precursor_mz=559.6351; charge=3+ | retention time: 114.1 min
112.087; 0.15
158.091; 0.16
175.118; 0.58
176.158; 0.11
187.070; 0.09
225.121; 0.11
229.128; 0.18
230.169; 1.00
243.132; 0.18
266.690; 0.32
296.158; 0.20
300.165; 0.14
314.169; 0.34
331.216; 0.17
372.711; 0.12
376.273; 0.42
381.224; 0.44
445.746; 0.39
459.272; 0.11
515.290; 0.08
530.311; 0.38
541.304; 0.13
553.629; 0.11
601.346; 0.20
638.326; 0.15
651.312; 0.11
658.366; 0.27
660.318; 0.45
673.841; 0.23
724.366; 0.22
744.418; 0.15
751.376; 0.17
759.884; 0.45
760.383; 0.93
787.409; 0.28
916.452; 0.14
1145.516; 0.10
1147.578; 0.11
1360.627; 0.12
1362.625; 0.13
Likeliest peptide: [+229.1629]-TAGAAGEEGGDRK[+229.1629] - firm, 99%
PTMs: a TMT 6/10/11-plex tag on the N-terminus and a TMT 6/10/11-plex tag on K13; Elemental formula: C63[13C]8H119N19[15N]2O25; Theoretical neutral mass: 1675.8895 Da; Precursor error: -3.6 ppm; Matched intensity: 54%; Cleavages seen: 10 of 12; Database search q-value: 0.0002; Stretches of unproven order: G9-D11
Annotation: 376.273 y1 +K[+229.1629]; 266.690 y2++ +R; 381.224 y5++ +GGD; 445.746 y6++ +E; 1147.578 y9 +AGE; 638.326 y11++ +GA; 673.841 y12++ +A; 331.216 b1 +[+229.1629]-T; 459.272 b3 +AG; 530.311 b4 +A; 601.346 b5 +A; 658.366 b6 +G; 787.409 b7 +E; 916.452 b8 +E; 1145.516 b11 +GGD; 651.312 b12++ +R; 744.418 y5-NH3; 372.711 y5-NH3++; 553.629 precursor-H2O+++; 187.070 internal GE; 112.087 immonium R-NH3; 230.169 whole tag

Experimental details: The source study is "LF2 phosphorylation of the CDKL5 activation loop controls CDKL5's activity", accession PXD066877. The specimen is from Chlamydomonas reinhardtii. Sample conditions: method: TMT 6-plex, Q Exactive Plus. The enzyme used for digestion was trypsin. Precursors were fragmented using HCD.